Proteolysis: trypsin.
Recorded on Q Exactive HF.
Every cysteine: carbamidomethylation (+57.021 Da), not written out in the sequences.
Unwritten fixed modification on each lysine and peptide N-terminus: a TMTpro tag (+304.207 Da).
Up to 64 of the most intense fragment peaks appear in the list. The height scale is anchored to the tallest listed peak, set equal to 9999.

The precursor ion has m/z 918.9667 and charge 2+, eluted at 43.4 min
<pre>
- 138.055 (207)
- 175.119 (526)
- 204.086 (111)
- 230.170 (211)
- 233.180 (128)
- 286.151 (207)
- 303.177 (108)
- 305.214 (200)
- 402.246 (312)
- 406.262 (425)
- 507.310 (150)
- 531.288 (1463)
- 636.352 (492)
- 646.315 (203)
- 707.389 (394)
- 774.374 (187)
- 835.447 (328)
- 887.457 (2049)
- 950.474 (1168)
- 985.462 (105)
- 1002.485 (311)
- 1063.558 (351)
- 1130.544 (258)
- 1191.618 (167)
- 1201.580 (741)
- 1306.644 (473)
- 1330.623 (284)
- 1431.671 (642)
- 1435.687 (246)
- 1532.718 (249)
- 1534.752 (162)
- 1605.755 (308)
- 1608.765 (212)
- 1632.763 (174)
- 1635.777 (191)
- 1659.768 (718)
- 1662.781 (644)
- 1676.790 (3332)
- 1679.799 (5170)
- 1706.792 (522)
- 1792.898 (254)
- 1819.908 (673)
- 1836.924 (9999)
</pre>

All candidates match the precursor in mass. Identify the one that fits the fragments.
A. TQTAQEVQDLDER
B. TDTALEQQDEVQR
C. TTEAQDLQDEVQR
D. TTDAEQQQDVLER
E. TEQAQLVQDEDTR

Candidate C, TTEAQDLQDEVQR. Match counts for b and y ions: 4 for A, 14 for B, 23 for C, 8 for D and 4 for E.

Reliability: very high
Assigned peaks: 175.119 -> y1 | 303.177 -> y2 | 402.246 -> y3 | 531.288 -> y4 | 646.315 -> y5 | 774.374 -> y6 | 887.457 -> y7 | 1002.485 -> y8 | 1130.544 -> y9 | 1201.580 -> y10 | 1330.623 -> y11 | 1431.671 -> y12 | 406.262 -> b1 | 507.310 -> b2 | 636.352 -> b3 | 707.389 -> b4 | 835.447 -> b5 | 950.474 -> b6 | 1063.558 -> b7 | 1191.618 -> b8 | 1306.644 -> b9 | 1435.687 -> b10 | 1534.752 -> b11 | 286.151 -> y2-NH3 | 985.462 -> y8-NH3 | 1836.924 -> p | 305.214 -> intact tag